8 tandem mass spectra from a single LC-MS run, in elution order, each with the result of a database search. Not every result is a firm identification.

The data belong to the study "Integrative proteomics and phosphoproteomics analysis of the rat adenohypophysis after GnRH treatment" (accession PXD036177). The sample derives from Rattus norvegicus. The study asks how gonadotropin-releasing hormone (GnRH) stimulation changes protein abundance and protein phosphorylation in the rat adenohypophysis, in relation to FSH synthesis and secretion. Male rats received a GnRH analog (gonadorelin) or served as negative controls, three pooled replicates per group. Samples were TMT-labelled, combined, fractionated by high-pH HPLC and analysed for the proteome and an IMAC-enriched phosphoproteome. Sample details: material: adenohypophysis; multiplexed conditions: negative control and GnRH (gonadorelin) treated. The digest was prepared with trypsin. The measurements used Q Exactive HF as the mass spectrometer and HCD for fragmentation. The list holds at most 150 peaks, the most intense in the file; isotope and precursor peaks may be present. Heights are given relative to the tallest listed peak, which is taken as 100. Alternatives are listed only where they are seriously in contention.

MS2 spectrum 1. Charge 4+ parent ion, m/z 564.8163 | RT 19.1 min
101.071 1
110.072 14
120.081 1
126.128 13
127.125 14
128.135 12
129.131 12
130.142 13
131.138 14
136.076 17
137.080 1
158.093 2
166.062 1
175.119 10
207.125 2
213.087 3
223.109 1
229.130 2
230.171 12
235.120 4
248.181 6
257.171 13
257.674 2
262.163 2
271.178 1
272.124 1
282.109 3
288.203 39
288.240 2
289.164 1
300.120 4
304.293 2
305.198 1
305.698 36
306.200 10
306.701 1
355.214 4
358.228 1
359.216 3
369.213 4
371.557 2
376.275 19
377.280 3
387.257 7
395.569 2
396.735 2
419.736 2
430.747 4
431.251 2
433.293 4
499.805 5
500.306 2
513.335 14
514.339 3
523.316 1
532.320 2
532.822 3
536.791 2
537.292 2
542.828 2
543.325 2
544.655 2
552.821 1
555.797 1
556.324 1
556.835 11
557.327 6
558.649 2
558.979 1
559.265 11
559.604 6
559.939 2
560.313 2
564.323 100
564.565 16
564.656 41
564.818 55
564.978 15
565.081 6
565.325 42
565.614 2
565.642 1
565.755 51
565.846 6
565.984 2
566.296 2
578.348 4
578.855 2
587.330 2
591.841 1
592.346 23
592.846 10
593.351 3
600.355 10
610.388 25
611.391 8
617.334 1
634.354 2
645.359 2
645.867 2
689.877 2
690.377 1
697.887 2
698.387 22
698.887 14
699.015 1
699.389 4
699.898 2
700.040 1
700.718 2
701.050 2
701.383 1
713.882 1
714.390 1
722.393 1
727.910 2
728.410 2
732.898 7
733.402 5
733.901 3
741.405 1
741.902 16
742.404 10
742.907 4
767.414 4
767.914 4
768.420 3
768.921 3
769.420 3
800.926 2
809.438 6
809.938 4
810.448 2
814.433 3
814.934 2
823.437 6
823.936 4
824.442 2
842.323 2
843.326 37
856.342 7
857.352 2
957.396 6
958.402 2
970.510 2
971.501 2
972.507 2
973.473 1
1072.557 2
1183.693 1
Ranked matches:
#1 [TMT6plex]-EK[TMT6plex]GPQNAPDSYPHK[TMT6plex] with an M+1 precursor, 0.99
Mods: a TMT 6/10/11-plex tag on the N-terminus, a TMT 6/10/11-plex tag on K2 and a TMT 6/10/11-plex tag on K14
Assigned peaks: precursor⁴⁺ 13C (564.818), y3²⁺ (305.698), y3 (610.388), b7²⁺ (592.346), b9²⁺ (698.387), y1 (376.275), imm. Y (136.076), b10²⁺ (741.902), precursor⁴⁺ (564.565), imm. H (110.072), y2 (513.335), tag reporter (127.125), b9²⁺ 13C (698.887), tag reporter (131.138), tag reporter (130.142), y2²⁺ (257.171), tag reporter (126.128), tag reporter (128.135), tag reporter (129.131), cleaved tag (230.171), b6²⁺ (556.835), b10²⁺ 13C (742.404), b7²⁺ 13C (592.846), y3²⁺ 13C (306.200), y3 13C (611.391), b10-H2O²⁺ (732.898), b3²⁺ (387.257), b11²⁺ (823.437), b5²⁺ (499.805), b10-H2O²⁺ 13C (733.402), internal PH (235.120), internal PDS (300.120), b11²⁺ 13C (823.936), b9²⁺ 13C2 (699.389), y5²⁺ (430.747), b10²⁺ 13C2 (742.907), internal PD (213.087), b11-H2O²⁺ (814.433), y2 13C (514.339), y1 13C (377.280), b7²⁺ 13C2 (593.351), internal PDS-H2O (282.109), b10-H2O²⁺ 13C2 (733.901), b1 (359.216), precursor-NH3⁴⁺ (560.313), internal PH-CO (207.125), b11-H2O²⁺ 13C (814.934), y2²⁺ 13C (257.674), b5²⁺ 13C (500.306), b11²⁺ 13C2 (824.442), b9-NH3²⁺ (689.877), y7²⁺ 13C (537.292), y7²⁺ (536.791), y5²⁺ 13C (431.251), y7 (1072.557), imm. Q (101.071), b7 (1183.693), imm. Y 13C (137.080), b9-NH3²⁺ 13C (690.377), y3²⁺ 13C2 (306.701)

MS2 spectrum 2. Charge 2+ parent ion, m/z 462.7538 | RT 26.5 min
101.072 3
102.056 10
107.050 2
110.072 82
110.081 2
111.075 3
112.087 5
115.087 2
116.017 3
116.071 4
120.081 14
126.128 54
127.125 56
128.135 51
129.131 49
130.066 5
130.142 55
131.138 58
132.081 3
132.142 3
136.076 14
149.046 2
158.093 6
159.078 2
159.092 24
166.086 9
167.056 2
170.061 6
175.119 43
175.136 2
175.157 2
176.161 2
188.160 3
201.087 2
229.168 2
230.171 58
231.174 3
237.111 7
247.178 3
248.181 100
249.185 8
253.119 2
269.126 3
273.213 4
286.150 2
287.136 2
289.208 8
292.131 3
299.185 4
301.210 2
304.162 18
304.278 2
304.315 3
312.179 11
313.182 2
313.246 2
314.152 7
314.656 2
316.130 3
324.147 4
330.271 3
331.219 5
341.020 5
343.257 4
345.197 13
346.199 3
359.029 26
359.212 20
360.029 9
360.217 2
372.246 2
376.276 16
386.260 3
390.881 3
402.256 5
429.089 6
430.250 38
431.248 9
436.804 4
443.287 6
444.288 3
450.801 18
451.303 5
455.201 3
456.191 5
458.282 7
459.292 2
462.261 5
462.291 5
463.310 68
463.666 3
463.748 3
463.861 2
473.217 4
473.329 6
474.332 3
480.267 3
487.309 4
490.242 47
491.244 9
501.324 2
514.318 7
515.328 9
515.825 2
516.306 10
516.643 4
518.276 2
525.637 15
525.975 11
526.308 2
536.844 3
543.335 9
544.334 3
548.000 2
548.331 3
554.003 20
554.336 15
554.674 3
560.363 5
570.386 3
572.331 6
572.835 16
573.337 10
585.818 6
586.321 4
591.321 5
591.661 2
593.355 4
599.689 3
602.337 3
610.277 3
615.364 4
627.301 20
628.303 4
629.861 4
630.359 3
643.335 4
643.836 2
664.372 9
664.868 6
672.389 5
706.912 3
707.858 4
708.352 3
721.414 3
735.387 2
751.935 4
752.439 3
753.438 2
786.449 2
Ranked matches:
#1 [TMT6plex]-AAAATGSF, 0.65
#2 another sequence or form, 0.35
Assigned peaks: tag reporter (131.138), cleaved tag (230.171), tag reporter (127.125), tag reporter (130.142), tag reporter (126.128), tag reporter (128.135), tag reporter (129.131), imm. F (120.081), y1 (166.086), b4 (514.318), b3 (443.287), b6 (672.389), a1 (273.213), b5 (615.364), cleaved tag 13C (231.174), y3-H2O (292.131), tag reporter 13C (132.142), b3 13C (444.288), b2 (372.246), y2 (253.119), b1 (301.210)

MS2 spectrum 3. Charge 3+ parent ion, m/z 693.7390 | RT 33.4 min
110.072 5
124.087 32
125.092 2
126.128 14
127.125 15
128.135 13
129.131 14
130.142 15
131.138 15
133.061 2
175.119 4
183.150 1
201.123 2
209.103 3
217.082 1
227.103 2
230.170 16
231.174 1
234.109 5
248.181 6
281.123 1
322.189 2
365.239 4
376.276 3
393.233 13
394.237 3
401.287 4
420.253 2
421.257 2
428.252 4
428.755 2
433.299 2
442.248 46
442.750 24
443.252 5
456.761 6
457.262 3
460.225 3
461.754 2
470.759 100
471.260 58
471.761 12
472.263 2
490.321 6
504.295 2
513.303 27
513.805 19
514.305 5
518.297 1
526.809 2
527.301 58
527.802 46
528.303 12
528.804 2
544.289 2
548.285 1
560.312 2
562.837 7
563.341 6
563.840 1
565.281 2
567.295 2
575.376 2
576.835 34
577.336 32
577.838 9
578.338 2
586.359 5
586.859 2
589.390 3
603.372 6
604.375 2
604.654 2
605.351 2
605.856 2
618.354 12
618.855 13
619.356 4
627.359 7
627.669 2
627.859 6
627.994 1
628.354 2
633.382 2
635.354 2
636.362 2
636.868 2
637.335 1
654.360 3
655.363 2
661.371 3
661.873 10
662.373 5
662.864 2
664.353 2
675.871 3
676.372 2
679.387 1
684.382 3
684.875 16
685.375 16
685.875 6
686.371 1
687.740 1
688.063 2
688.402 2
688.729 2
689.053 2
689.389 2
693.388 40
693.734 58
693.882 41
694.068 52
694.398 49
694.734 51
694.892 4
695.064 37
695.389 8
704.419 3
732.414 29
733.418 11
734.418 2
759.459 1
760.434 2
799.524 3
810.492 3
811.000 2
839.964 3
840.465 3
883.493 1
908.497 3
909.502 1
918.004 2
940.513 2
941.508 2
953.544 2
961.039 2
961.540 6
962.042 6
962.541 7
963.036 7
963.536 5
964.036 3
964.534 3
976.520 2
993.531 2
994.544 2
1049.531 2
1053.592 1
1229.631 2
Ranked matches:
#1 [TMT6plex]-DN[Deamidated]GLLAK[TMT6plex]PTHGDIIR, 0.25
#2 another sequence or form, 0.75
Assigned peaks: precursor³⁺ (693.734), precursor³⁺ 13C (694.068), precursor³⁺ 13C3 (694.734), precursor³⁺ 13C2 (694.398), cleaved tag (230.170), tag reporter (130.142), tag reporter (127.125), tag reporter (131.138), tag reporter (129.131), tag reporter (126.128), tag reporter (128.135), imm. H (110.072), b7²⁺ (586.359), y1 (175.119), y3 (401.287), b2 (460.225), b12²⁺ (839.964), y8 (908.497), b12²⁺ 13C (840.465), y13²⁺ (810.492), b7²⁺ 13C (586.859), precursor-NH3³⁺ 13C (688.402), precursor-NH3³⁺ (688.063), y13²⁺ 13C (811.000), y9²⁺ (633.382), y8 13C (909.502), precursor-H2O³⁺ (687.740), cleaved tag 13C (231.174)

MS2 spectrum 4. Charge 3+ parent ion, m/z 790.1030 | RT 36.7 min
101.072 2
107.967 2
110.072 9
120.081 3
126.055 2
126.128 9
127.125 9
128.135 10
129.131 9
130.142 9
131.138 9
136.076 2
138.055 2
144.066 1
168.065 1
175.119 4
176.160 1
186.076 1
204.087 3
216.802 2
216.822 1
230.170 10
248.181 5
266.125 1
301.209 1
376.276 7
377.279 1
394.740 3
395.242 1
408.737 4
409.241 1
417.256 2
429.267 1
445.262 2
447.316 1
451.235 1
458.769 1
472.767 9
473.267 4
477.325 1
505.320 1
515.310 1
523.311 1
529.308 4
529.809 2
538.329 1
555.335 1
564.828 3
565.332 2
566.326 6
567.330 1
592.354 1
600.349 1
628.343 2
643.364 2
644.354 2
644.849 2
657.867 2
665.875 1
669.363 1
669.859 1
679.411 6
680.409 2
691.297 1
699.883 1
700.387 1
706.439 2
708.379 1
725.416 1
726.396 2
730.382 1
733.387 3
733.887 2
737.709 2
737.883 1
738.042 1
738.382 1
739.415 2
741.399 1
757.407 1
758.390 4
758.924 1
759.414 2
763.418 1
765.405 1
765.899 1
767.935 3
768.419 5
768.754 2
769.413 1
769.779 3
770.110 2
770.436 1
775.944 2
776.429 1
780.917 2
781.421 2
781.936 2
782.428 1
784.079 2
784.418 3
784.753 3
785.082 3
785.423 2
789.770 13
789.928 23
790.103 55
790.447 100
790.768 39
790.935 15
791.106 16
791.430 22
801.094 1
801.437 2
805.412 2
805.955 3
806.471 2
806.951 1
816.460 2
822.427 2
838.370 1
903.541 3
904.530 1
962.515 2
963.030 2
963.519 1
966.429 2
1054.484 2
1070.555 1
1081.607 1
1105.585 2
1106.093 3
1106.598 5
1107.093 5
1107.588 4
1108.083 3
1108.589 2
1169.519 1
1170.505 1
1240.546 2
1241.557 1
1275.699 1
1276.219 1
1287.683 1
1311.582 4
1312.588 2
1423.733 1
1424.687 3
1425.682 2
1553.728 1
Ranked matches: not identified

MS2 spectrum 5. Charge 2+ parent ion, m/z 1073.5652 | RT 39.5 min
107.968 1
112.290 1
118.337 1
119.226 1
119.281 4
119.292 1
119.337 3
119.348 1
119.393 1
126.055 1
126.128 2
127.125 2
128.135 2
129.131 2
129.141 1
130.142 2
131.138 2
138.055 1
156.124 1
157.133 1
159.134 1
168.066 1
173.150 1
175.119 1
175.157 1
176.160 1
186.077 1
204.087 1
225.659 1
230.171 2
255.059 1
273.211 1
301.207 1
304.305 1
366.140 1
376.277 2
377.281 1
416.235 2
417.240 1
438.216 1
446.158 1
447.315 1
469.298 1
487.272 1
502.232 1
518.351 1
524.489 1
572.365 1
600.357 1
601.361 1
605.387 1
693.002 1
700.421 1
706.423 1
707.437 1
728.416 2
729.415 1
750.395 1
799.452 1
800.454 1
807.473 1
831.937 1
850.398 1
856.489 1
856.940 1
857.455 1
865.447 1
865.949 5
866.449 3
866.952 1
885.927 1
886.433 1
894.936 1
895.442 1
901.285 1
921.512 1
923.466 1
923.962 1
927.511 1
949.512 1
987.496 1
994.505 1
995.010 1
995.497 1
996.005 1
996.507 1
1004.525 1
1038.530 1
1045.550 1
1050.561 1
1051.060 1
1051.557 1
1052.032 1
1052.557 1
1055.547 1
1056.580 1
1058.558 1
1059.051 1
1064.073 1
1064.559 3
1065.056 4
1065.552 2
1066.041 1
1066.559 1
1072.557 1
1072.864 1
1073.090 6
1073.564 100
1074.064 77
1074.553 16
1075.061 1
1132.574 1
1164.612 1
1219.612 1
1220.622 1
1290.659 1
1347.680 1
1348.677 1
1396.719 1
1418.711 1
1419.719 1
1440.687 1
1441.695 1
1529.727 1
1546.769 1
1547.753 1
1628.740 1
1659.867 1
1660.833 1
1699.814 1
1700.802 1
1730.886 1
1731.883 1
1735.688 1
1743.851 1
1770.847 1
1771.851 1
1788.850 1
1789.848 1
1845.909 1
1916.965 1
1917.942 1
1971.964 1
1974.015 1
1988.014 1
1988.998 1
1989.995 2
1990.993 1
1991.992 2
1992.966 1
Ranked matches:
#1 [TMT6plex]-ADALQAGASQFETSAAK[TMT6plex] and a sodium ion in place of a proton (+21.982 Da), position not fixed by the fragments, 0.90
Assigned peaks: precursor²⁺ (1073.564), precursor²⁺ 13C (1074.064), y15²⁺ (865.949), precursor-H2O²⁺ 13C (1065.056), precursor-H2O²⁺ (1064.559), y15²⁺ 13C (866.449), tag reporter (127.125), b2 (416.235), tag reporter (130.142), tag reporter (126.128), tag reporter (128.135), b5 (728.416), y1 (376.277), tag reporter (131.138), cleaved tag (230.171), precursor-H2O²⁺ 13C2 (1065.552), tag reporter (129.131), y12 (1418.711), b4 (600.357), y15 (1730.886), b3 (487.272), y11 (1347.680), b6 (799.452), y13 (1546.769), y2 (447.315), y5 (706.423), y15 13C (1731.883), y9 (1219.612), y12 13C (1419.719), b1 (301.207), b16 (1770.847), y15²⁺ 13C2 (866.952), b12 (1440.687), b8 (927.511), y11 13C (1348.677), y16²⁺ (923.466), b5 13C (729.415), y14 (1659.867), b16 13C (1771.851), y10 (1290.659), b6 13C (800.454), b12 13C (1441.695), b4 13C (601.361), y16²⁺ 13C (923.962), y16 (1845.909), a1 (273.211), y3 (518.351), y6 (857.455), y1 13C (377.281), y15-H2O²⁺ (856.940), y9 13C (1220.622), b15 (1699.814), b2 13C (417.240), y8 (1132.574), y7 (1004.525), y4 (605.387), a4 (572.365), y7-NH3 (987.496), a5 (700.421), tag reporter (129.141)

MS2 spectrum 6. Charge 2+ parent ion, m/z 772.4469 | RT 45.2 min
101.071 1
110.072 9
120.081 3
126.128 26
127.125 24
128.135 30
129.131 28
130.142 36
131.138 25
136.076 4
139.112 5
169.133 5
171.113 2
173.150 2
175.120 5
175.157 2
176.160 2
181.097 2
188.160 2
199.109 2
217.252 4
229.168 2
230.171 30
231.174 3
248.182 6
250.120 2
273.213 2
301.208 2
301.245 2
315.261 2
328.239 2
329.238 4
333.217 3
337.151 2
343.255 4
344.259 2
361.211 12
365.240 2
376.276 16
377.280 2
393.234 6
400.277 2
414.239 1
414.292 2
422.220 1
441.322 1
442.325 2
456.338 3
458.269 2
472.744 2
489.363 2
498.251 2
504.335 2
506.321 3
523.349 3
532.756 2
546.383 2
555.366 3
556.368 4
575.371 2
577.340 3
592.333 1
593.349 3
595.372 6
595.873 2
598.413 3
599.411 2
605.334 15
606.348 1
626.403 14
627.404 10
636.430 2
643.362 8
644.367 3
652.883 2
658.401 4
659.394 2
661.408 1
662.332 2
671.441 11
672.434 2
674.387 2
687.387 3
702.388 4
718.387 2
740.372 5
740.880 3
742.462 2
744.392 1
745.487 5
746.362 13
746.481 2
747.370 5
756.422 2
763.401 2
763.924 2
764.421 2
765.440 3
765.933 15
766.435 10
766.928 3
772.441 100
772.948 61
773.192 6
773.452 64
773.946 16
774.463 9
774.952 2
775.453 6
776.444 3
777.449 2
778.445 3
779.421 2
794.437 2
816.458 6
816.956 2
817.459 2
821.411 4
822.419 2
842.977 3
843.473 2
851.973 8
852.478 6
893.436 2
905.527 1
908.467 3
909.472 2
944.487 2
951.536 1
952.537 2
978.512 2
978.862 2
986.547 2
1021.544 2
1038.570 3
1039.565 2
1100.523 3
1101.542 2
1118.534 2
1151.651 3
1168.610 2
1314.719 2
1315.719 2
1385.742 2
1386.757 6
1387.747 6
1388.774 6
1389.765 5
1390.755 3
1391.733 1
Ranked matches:
#1 [TMT6plex]-YLSGEEIFK[TMT6plex], 0.80
#2 another sequence or form, 0.20
Assigned peaks: precursor²⁺ (772.441), precursor²⁺ 13C2 (773.452), precursor²⁺ 13C (772.948), tag reporter (130.142), cleaved tag (230.171), tag reporter (128.135), tag reporter (129.131), tag reporter (126.128), tag reporter (131.138), tag reporter (127.125), y1 (376.276), precursor²⁺ 13C3 (773.946), b1 (393.234), imm. Y (136.076), imm. F (120.081), y7 (1038.570), b2 (506.321), b6 (908.467), y2 (523.349), cleaved tag 13C (231.174), y8 (1151.651), b3 (593.349), precursor-NH3²⁺ (763.924), b7 (1021.544), precursor-NH3²⁺ 13C (764.421), y1 13C (377.280), y3 (636.430), y7 13C (1039.565), a1 (365.240), b8 (1168.610), b5 (779.421), b6 13C (909.472), y6 (951.536)

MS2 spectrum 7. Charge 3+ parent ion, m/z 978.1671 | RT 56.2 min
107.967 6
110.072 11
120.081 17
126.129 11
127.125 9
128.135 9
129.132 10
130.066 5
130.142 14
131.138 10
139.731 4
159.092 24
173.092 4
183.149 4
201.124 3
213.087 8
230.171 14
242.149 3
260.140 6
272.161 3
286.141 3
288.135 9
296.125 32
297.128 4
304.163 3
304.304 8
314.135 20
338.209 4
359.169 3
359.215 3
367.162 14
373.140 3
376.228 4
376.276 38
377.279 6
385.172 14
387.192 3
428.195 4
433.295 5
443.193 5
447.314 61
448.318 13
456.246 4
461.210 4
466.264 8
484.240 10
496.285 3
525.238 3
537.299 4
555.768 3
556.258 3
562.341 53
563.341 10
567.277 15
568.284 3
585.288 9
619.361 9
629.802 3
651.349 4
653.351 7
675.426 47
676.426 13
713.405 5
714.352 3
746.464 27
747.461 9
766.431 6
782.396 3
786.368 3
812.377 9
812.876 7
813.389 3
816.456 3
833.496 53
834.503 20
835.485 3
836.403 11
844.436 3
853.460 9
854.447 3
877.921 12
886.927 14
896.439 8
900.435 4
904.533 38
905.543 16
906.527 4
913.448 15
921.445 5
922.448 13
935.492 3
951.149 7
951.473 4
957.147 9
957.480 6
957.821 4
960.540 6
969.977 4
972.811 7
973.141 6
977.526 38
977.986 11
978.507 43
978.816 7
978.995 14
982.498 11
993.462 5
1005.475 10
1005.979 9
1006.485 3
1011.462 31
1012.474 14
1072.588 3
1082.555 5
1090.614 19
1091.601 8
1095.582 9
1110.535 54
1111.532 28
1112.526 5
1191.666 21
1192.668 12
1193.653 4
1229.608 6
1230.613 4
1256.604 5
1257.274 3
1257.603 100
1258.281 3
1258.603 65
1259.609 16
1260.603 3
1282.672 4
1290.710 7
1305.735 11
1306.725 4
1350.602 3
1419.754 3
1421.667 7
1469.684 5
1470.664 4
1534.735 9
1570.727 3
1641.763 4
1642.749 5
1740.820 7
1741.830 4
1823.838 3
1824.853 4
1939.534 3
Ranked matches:
#1 [TMT6plex]-EFFQDDVFPDTAVTWASALDAK[TMT6plex] with an M+1 precursor, 0.99
Mods: a TMT 6/10/11-plex tag on the N-terminus and a TMT 6/10/11-plex tag on K22
Assigned peaks: b8 (1257.603), b8 13C (1258.603), y2 (447.314), b7 (1110.535), y3 (562.341), y6 (833.496), y4 (675.426), y1 (376.276), y7 (904.533), internal PDT-H2O (296.125), b6 (1011.462), b7 13C (1111.532), y5 (746.464), imm. W (159.092), y9 (1191.666), y6 13C (834.503), internal PDT (314.135), y8 (1090.614), imm. F (120.081), b8 13C2 (1259.609), y7 13C (905.543), internal PDTA (385.172), cleaved tag (230.171), b6 13C (1012.474), tag reporter (130.142), y4 13C (676.426), y2 13C (448.318), y9 13C (1192.668), tag reporter (126.129), internal PDTAV (484.240), y3 13C (563.341), tag reporter (129.132), tag reporter (131.138), tag reporter (128.135), y5 13C (747.461), internal TW (288.135), tag reporter (127.125), internal PDTAVT (585.288), b5 (896.439), internal PD (213.087), b3 (653.351), y1 13C (377.279), internal TW-CO (260.140), a8 (1229.608), b10 (1469.684), b6-H2O (993.462), b7 13C2 (1112.526), a8 13C (1230.613), b12 (1641.763), y8-NH3²⁺ (537.299), internal TA (173.092), internal PDT-H2O 13C (297.128), b8 13C3 (1260.603), internal TAV (272.161), b1 (359.215), b11 (1570.727), internal VT (201.124)

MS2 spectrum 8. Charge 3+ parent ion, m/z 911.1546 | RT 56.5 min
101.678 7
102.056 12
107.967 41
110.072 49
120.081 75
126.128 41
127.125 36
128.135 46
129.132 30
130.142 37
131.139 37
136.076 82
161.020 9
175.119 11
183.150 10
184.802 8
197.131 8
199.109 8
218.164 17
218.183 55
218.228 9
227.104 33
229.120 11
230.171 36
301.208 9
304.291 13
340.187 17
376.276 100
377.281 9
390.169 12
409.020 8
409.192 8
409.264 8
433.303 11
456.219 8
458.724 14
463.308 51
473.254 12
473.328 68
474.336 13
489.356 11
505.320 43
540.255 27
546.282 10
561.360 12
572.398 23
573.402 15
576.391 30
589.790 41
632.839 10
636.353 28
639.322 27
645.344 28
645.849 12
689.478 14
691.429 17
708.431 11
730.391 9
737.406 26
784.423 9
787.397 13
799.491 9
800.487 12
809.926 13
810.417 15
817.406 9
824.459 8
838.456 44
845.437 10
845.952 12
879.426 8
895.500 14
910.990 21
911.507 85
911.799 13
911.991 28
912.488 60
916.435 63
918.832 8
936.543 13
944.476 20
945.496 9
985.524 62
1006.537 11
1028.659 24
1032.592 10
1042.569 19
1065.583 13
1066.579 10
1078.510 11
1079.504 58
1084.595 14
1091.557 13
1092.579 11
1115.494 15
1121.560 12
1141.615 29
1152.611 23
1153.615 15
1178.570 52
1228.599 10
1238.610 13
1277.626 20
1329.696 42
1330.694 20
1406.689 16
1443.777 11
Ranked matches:
#1 [TMT6plex]-AFIFIDESHITDAFTW[Dioxidation]LSK[TMT6plex], 0.90
Mods: a TMT 6/10/11-plex tag on the N-terminus, dioxidation on W16 and a TMT 6/10/11-plex tag on K19
Assigned peaks: y1 (376.276), imm. F (120.081), b18²⁺ (1178.570), y2 (463.308), imm. H (110.072), tag reporter (128.135), y9 (1329.696), tag reporter (126.128), tag reporter (131.139), tag reporter (130.142), cleaved tag (230.171), tag reporter (127.125), tag reporter (129.132), y3 (576.391), b9²⁺ (645.344), b8 (1152.611), y9 13C (1330.694), y6 (1042.569), b8 13C (1153.615), y5 (895.500), b12²⁺ (809.926), b7 (1065.583), b6 (936.543), b9²⁺ 13C (645.849), b3 (561.360), imm. E (102.056), b4 (708.431), b16²⁺ (1078.510), b13²⁺ (845.437), b7 13C (1066.579), b1 (301.208), y1 13C (377.281)